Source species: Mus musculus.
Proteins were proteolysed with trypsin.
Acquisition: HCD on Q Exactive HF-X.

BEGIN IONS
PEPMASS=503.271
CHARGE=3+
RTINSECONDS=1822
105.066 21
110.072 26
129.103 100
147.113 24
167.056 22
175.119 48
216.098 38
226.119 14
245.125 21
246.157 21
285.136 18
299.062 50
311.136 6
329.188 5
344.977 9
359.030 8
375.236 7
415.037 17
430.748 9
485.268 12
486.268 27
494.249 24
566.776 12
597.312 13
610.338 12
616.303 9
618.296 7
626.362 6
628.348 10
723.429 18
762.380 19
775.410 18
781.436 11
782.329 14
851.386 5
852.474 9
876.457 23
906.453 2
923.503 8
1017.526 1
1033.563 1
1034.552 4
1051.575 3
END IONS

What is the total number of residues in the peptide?
Length: 14 residues.

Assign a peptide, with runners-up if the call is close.
SQLQQAAALNAQHK, 0.99

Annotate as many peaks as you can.
m/z 110.072: Imm-H
m/z 129.103: y1-H2O+
m/z 147.113: y1+
m/z 216.098: b2+
m/z 329.188: b3+
m/z 597.312: y5+
m/z 781.436: y7+
m/z 852.474: y8+
m/z 923.503: y9+
m/z 1034.552: y10-NH3+
m/z 1051.575: y10+

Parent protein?
Splicing factor ESS-2 homolog (Ess2, O70279), residues 266 to 279.

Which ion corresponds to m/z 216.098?
m/z 216.098 is b2+: the first 2 residues (SQ), charge 1+.

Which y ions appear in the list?
y1, y5, y7, y8, y9 and y10.